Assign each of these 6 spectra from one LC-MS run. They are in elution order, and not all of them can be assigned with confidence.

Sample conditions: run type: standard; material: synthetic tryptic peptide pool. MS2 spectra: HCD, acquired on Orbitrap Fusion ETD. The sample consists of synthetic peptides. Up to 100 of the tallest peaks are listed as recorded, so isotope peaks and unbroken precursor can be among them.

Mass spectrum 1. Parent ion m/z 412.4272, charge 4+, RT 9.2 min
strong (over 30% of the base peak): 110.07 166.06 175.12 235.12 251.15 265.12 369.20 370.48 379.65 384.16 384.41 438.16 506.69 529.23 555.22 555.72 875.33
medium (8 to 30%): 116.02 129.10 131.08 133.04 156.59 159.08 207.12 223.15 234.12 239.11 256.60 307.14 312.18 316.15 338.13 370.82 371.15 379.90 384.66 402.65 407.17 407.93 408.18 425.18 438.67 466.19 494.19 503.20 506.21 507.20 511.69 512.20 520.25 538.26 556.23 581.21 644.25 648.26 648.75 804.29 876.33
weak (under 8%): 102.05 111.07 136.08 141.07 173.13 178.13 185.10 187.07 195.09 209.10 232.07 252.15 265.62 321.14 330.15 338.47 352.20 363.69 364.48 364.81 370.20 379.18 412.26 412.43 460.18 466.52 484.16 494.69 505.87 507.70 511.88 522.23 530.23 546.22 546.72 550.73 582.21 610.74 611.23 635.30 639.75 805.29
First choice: not identified

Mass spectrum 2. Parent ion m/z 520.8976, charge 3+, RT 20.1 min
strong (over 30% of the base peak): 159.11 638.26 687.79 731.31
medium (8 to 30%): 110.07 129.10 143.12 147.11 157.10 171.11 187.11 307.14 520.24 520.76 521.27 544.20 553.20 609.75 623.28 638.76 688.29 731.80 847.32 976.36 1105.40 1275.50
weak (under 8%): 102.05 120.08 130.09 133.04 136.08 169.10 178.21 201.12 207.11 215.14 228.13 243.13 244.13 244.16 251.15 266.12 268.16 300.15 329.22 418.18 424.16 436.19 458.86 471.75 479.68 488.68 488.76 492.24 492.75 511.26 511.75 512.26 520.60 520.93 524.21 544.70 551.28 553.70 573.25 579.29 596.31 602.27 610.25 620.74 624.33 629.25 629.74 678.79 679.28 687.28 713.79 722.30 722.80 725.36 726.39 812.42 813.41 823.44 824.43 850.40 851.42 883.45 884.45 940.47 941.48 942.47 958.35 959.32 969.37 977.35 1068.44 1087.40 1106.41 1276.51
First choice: VSVGLEEC[Carbamidomethyl]NHEC[Carbamidomethyl]K
P(correct): 0.99
Next best: none found
PTMs: carbamidomethylation on C8 and carbamidomethylation on C12 | Chemical formula: C62H101N19O24S2 | Precursor mass error: +0.1 ppm
Ion assignments:
* 147.11 = y1
* 307.14 = y2
* 436.19 = y3
* 573.25 = y4
* 687.28 = y5
* 847.32 = y6
* 976.36 = y7
* 488.68 = y7^2
* 1105.40 = y8
* 553.20 = y8^2
* 609.75 = y9^2
* 1275.50 = y10
* 638.26 = y10^2
* 687.79 = y11^2
* 458.86 = y11^3
* 731.31 = y12^2
* 187.11 = b2
* 129.10 = y1-H2O
* 130.09 = y1-NH3
* 418.18 = y3-H2O
* 958.35 = y7-H2O
* 479.68 = y7-H2O^2
* 1087.40 = y8-H2O
* 544.20 = y8-H2O^2
* 629.25 = y10-H2O^2
* 629.74 = y10-NH3^2
* 678.79 = y11-H2O^2
* 722.30 = y12-H2O^2
* 169.10 = b2-H2O
* 268.16 = b3-H2O
* 159.11 = a2
* 143.12 = internal-GL-CO
* 157.10 = internal-VG
* 171.11 = internal-GL
* 215.14 = internal-LE-CO
* 243.13 = internal-LE
* 244.13 = internal-SVG
* 300.15 = internal-GLE
* 102.05 = E immonium
* 110.07 = H immonium
* 133.04 = C(cam) immonium
* 544.70 = y8-H2O^2 iso1
* 553.70 = y8^2 iso1
* 610.25 = y9^2 iso1
* 638.76 = y10^2 iso1
* 679.28 = y11-H2O^2 iso1
* 688.29 = y11^2 iso1
* 722.80 = y12-H2O^2 iso1
* 731.80 = y12^2 iso1
* 977.35 = y7 iso1
* 1106.41 = y8 iso1
* 1276.51 = y10 iso1

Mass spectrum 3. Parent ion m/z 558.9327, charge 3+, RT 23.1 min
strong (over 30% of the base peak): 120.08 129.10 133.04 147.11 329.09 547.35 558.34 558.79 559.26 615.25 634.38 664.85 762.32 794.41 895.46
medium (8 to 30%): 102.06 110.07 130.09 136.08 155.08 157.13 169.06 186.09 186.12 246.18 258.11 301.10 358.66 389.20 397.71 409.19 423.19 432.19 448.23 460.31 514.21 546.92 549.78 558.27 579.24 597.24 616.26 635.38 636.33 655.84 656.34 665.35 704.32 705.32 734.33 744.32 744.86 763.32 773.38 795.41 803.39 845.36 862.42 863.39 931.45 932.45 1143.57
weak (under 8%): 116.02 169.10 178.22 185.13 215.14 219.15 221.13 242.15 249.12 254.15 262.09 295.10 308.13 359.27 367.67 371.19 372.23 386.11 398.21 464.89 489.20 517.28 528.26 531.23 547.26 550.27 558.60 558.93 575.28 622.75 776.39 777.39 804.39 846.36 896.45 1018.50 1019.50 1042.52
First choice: EGC[Carbamidomethyl]GKTFTC[Carbamidomethyl]SSTLVK
P(correct): 0.99
Next best: none found
PTMs: carbamidomethylation on C3 and carbamidomethylation on C9 | Chemical formula: C69H115N19O25S2 | Precursor mass error: +0.6 ppm
Ion assignments:
* 147.11 = y1
* 246.18 = y2
* 359.27 = y3
* 460.31 = y4
* 547.35 = y5
* 634.38 = y6
* 794.41 = y7
* 397.71 = y7^2
* 895.46 = y8
* 448.23 = y8^2
* 1042.52 = y9
* 1143.57 = y10
* 636.33 = y11^2
* 664.85 = y12^2
* 744.86 = y13^2
* 773.38 = y14^2
* 129.10 = y1-H2O
* 130.09 = y1-NH3
* 776.39 = y7-H2O
* 655.84 = y12-H2O^2
* 169.06 = b2-H2O
* 329.09 = b3-H2O
* 386.11 = b4-H2O
* 514.21 = b5-H2O
* 615.25 = b6-H2O
* 308.13 = b6-H2O^2
* 762.32 = b7-H2O
* 432.19 = b8-H2O^2
* 102.06 = a1
* 558.93 = prec^3
* 186.12 = internal-GK
* 215.14 = internal-TL
* 221.13 = internal-TF-CO
* 249.12 = internal-TF
* 262.09 = internal-TC[Carbamidomethyl]
* 389.20 = internal-SSTL
* 120.08 = F immonium
* 133.04 = C(cam) immonium
* 398.21 = y7^2 iso1
* 616.26 = b6-H2O iso1
* 635.38 = y6 iso1
* 656.34 = y12-H2O^2 iso1
* 665.35 = y12^2 iso1
* 763.32 = b7-H2O iso1
* 795.41 = y7 iso1
* 896.45 = y8 iso1

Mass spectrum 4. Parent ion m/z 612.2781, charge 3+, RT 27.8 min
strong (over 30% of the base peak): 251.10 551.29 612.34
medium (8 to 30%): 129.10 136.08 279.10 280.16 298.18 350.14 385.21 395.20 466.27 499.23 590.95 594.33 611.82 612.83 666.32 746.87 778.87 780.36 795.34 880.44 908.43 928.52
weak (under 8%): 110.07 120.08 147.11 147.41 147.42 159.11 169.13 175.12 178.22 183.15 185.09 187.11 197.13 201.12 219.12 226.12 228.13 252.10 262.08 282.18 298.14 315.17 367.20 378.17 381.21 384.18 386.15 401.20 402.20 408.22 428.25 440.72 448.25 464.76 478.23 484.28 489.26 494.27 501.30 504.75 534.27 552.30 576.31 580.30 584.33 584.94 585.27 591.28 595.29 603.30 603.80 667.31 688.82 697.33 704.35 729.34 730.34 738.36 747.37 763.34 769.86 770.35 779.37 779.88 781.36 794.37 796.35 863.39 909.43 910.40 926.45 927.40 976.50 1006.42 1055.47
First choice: DYVRTC[Carbamidomethyl]IM[Oxidation]NN[Deamidated]GVGYR
P(correct): 0.99
Next best: none found
PTMs: carbamidomethylation on C6, oxidation on M8 and deamidation on N10 | Chemical formula: C76H119N23O26S2 | Precursor mass error: -0.7 ppm
Ion assignments:
* 175.12 = y1
* 395.20 = y3
* 494.27 = y4
* 551.29 = y5
* 666.32 = y6
* 780.36 = y7
* 927.40 = y8
* 729.34 = y12^2
* 778.87 = y13^2
* 279.10 = b2
* 378.17 = b3
* 534.27 = b4
* 795.34 = b6
* 908.43 = b7
* 1055.47 = b8
* 763.34 = y7-NH3
* 863.39 = y8-CH4SO
* 697.33 = y12-CH4SO^2
* 746.87 = y13-CH4SO^2
* 769.86 = y13-H2O^2
* 770.35 = y13-NH3^2
* 251.10 = a2
* 880.44 = a7
* 590.95 = prec-CH4SO^3
* 262.08 = internal-TC[Carbamidomethyl]
* 136.08 = Y immonium
* 252.10 = a2 iso1
* 552.30 = y5 iso1
* 591.28 = prec-CH4SO^3 iso1
* 667.31 = y6 iso1
* 747.37 = y13-CH4SO^2 iso1
* 779.37 = y13^2 iso1
* 779.88 = y13^2 iso2
* 781.36 = y7 iso1
* 796.35 = b6 iso1
* 909.43 = b7 iso1

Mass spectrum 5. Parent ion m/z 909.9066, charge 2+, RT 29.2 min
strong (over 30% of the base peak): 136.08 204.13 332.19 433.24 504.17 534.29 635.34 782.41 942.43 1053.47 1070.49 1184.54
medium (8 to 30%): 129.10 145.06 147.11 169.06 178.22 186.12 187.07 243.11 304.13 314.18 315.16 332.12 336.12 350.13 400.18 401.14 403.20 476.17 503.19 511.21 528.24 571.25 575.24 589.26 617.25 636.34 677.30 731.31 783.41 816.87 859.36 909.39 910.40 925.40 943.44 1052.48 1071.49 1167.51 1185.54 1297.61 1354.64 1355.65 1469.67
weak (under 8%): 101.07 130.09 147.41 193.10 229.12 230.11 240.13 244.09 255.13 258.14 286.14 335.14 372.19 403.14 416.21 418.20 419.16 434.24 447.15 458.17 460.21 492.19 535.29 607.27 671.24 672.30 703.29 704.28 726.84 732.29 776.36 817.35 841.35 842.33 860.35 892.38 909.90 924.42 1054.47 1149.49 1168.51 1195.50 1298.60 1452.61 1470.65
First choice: EGYN[Deamidated]GLNQC[Carbamidomethyl]FTTTQGK
P(correct): 0.99
Next best: none found
PTMs: deamidation on N4 and carbamidomethylation on C9 | Chemical formula: C76H115N21O29S | Precursor mass error: +5.3 ppm
Ion assignments:
* 147.11 = y1
* 204.13 = y2
* 332.19 = y3
* 433.24 = y4
* 534.29 = y5
* 635.34 = y6
* 782.41 = y7
* 942.43 = y8
* 1070.49 = y9
* 1184.54 = y10
* 1297.61 = y11
* 1354.64 = y12
* 1469.67 = y13
* 816.87 = y14^2
* 187.07 = b2
* 350.13 = b3
* 129.10 = y1-H2O
* 130.09 = y1-NH3
* 186.12 = y2-H2O
* 314.18 = y3-H2O
* 315.16 = y3-NH3
* 416.21 = y4-NH3
* 924.42 = y8-H2O
* 925.40 = y8-NH3
* 1052.48 = y9-H2O
* 1053.47 = y9-NH3
* 1167.51 = y10-NH3
* 169.06 = b2-H2O
* 332.12 = b3-H2O
* 447.15 = b4-H2O
* 504.17 = b5-H2O
* 732.29 = b7-NH3
* 859.36 = b8-H2O
* 909.90 = prec^2
* 230.11 = internal-TQ
* 243.11 = internal-NQ
* 286.14 = internal-N[Deamidated]GL
* 336.12 = internal-GYN[Deamidated]
* 400.18 = internal-N[Deamidated]GLN
* 403.14 = internal-NQC[Carbamidomethyl]
* 101.07 = Q immonium
* 136.08 = Y immonium
* 434.24 = y4 iso1
* 535.29 = y5 iso1
* 636.34 = y6 iso1
* 783.41 = y7 iso1
* 860.35 = b8-H2O iso1
* 910.40 = prec^2 iso1
* 943.44 = y8 iso1
* 1054.47 = y9-NH3 iso1
* 1071.49 = y9 iso1
* 1168.51 = y10-NH3 iso1
* 1185.54 = y10 iso1
* 1298.60 = y11 iso1
* 1355.65 = y12 iso1
* 1470.65 = y13 iso1

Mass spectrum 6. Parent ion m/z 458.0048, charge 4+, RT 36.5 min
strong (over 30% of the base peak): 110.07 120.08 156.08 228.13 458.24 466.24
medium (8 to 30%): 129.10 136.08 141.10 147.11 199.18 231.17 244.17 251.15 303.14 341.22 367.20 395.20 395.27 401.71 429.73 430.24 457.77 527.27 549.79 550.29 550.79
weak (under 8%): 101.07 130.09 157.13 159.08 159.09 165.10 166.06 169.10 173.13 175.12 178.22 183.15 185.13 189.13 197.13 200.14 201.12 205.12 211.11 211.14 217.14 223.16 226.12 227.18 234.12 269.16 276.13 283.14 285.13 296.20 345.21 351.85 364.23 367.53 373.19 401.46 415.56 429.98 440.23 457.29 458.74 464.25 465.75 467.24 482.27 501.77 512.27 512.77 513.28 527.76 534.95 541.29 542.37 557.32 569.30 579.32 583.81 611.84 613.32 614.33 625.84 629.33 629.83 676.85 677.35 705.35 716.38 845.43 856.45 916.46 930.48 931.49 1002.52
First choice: LHLIWIHAEHLAGYR
P(correct): 0.99
Next best: none found
PTMs: none | Chemical formula: C87H129N25O19 | Precursor mass error: +0.2 ppm
Ion assignments:
* 175.12 = y1
* 395.20 = y3
* 466.24 = y4
* 579.32 = y5
* 716.38 = y6
* 845.43 = y7
* 916.46 = y8
* 527.27 = y9^2
* 351.85 = y9^3
* 583.81 = y10^2
* 676.85 = y11^2
* 367.20 = y12^4
* 429.73 = y14^4
* 251.15 = b2
* 364.23 = b3
* 557.32 = b9^2
* 625.84 = b10^2
* 223.16 = a2
* 110.07 = H immonium
* 136.08 = Y immonium
* 159.09 = W immonium
* 429.98 = y14^4 iso1
* 430.24 = y14^4 iso2
* 467.24 = y4 iso1
* 527.76 = y9^2 iso1
* 677.35 = y11^2 iso1